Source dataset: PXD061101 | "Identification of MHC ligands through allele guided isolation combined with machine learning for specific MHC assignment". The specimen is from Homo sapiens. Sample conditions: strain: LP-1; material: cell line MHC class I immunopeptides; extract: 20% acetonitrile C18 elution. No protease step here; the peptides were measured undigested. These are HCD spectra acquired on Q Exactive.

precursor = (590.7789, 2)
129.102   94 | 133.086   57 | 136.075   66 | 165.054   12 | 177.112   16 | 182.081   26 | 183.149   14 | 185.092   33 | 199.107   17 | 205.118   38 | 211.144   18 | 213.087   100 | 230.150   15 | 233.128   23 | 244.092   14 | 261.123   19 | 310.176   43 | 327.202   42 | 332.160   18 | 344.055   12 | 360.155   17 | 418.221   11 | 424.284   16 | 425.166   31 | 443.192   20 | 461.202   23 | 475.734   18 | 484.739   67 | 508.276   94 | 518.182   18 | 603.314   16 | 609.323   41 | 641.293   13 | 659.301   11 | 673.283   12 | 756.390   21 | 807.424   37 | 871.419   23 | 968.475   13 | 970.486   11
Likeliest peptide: (-17.03)-QTPDFTPTKY 99%
Calculated monoisotopic mass: 1179.5448 Da
Protein: Zinc fingers and homeoboxes protein 3 (ZHX3, Q9H4I2)
Measured neutral mass: 1179.543 Da
Labelled peaks:
136.08: imm. Y
182.08: y1+
185.09: a2+
199.11: TP internal
213.09: b2+
230.15: TK internal
310.18: y2+
327.20: PTK internal
360.16: PDF internal
425.17: b4+
461.20: TPDF internal
475.73: y8-H2O++
484.74: y8++
508.28: y4+
609.32: y5+
659.30: PDFTPT internal
673.28: b6+
756.39: y6+
871.42: y7+
968.48: y8+